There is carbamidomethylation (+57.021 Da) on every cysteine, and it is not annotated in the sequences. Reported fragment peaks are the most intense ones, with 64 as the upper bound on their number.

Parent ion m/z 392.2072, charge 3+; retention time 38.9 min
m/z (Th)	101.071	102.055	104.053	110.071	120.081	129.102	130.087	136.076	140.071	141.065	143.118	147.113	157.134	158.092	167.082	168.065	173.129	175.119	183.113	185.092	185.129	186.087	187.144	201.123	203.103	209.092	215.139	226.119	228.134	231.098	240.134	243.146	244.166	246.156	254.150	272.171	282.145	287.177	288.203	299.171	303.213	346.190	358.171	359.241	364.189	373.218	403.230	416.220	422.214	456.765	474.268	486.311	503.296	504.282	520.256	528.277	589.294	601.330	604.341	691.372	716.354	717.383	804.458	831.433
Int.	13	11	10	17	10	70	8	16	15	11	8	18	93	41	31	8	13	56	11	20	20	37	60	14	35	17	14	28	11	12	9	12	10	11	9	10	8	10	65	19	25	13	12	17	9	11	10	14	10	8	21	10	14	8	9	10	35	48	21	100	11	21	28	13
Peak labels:
175.119: y1 +R
246.156: y2 +A
359.241: y3 +L
474.268: y4 +D
589.294: y5 +D
717.383: y6 +K
831.433: y7 +N
416.220: y7(2+)
231.098: b2 +TE
158.092: y1-17
528.277: y9-18(2+)
203.103: a2
358.171: internal NKD
102.055: Imm-E
Candidate: TEINKDDLAR (99%)
Modified residues: none
Calculated mass: 1173.5990 Da
Error: +0.7 ppm
Matched intensity: 23%
Protein: AAA+ ATPase domain-containing protein (DPMN_169694, A0A9D4DVQ0)
Protein positions: 493-502
Neutral mass: 1173.600 Da
Order not shown by the fragments: T1-E2

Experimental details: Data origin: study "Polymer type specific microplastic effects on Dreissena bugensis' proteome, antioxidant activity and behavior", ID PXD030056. This sample is of Dreissena rostriformis bugensis origin. Sample details: material: digestive gland. Digestion protease: trypsin. Source instrument: Q Exactive HF-X.